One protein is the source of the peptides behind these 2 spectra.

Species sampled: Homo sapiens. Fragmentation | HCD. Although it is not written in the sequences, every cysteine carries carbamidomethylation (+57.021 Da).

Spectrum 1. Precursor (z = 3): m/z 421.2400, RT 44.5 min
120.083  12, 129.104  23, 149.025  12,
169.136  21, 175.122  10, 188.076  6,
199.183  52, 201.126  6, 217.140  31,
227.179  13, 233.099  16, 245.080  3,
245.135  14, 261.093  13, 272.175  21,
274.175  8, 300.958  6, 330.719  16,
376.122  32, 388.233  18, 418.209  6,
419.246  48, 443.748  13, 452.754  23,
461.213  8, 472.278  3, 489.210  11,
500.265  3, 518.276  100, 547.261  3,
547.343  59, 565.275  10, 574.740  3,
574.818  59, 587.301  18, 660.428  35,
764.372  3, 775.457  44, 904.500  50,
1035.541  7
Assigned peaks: F immonium (120.083), y1 (175.122), a2 (199.183), int LM-CO (217.140), b2 (227.179), int ME-CO (233.099), int ED (245.080), int LM (245.135), int ME (261.093), y2 (272.175), y4^2 (274.175), y5^2 (330.719), int MED (376.122), y6^2 (388.233), y3 (419.246), y7-H2O^2 (443.748), y7^2 (452.754), int LMED (489.210), y8^2 (518.276), y4 (547.343), y9^2 (574.818), y5 (660.428), y6 (775.457), y7 (904.500), y8 (1035.541)
Proposed sequence: ILMEDIKFPR
Probability: 99%

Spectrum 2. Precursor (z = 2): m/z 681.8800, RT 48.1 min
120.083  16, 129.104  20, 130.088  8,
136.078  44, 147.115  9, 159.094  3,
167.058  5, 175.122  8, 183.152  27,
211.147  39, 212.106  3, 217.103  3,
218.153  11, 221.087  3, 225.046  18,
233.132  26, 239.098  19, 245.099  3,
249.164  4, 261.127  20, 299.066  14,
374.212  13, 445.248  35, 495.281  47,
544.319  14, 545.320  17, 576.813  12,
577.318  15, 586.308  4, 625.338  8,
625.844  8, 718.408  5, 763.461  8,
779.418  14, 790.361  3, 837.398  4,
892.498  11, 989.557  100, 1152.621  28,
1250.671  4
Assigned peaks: F immonium (120.083), y1-H2O (129.104), y1-NH3 (130.088), Y immonium (136.078), y1 (147.115), a2 (183.152), b2 (211.147), y2 (218.153), int PY-CO (233.132), int PY (261.127), b3 (374.212), y9^2 (495.281), y10^2 (576.813), y10^2 M+1 (577.318), int PLNNF (586.308), y11^2 (625.338), y11^2 M+1 (625.844), y7 (779.418), y8 (892.498), y9 (989.557), y10 (1152.621)
Proposed sequence: LPYPLNNFSVAK
Probability: 99%

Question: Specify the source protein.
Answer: RAC-gamma serine/threonine-protein kinase (AKT3, Q9Y243).

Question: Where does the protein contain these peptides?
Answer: LPYPLNNFSVAK (47-58), ILMEDIKFPR (358-367).

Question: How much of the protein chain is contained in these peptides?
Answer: Residue count: 22 covered of 479 total (5%).